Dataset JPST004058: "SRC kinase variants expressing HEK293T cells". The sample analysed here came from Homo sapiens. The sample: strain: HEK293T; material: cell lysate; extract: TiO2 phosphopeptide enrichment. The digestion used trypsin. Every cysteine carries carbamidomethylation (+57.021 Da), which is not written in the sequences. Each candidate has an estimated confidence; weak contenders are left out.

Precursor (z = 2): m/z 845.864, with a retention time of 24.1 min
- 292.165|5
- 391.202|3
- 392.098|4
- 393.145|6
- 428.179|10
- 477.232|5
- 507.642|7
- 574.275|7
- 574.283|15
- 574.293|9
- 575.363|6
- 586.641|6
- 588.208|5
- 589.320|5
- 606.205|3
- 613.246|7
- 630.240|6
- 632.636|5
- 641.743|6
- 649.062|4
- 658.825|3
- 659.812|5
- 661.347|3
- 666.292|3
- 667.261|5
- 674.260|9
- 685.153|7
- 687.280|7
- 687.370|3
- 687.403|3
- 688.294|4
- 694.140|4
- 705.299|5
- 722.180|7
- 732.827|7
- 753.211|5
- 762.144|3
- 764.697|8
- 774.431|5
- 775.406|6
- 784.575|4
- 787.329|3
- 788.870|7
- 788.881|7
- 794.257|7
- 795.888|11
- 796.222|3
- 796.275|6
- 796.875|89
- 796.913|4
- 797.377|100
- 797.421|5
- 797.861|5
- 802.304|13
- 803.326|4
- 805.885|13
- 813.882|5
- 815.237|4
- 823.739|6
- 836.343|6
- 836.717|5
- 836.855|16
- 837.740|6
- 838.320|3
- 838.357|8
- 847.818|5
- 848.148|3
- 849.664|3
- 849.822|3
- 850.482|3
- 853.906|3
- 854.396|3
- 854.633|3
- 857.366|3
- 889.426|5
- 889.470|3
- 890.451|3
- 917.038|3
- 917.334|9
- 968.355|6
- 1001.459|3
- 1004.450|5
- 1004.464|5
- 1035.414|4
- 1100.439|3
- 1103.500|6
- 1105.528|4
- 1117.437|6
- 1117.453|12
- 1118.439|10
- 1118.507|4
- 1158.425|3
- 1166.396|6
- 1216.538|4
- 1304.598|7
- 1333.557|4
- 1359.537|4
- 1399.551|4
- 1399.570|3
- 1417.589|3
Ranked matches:
- KYS(ph)EVDDSLPSGGEK 0.65
- KY(ph)SEVDDSLPSGGEK 0.30
From protein: CTD small phosphatase-like protein 2 (CTDSPL2, Q05D32); Taxon: Homo sapiens
Matched peaks (first sequence):
m/z 477.23: y5
m/z 574.28: y6 +P
m/z 687.37: y7 +L
m/z 889.43: y9 +DS
m/z 1004.45: y10 +D
m/z 1399.57: y13 +S(ph)EV
m/z 292.17: b2 +KY
m/z 588.21: b4 +S(ph)E
m/z 687.28: b5 +V
m/z 802.30: b6 +D
m/z 917.33: b7 +D
m/z 1117.44: b9 +SL
m/z 732.83: y14-H3PO4++
m/z 796.88: precursor-H3PO4++
m/z 836.86: precursor-H2O++
m/z 428.18: internal-PSGGE
m/z 797.38: precursor-H3PO4++ M+1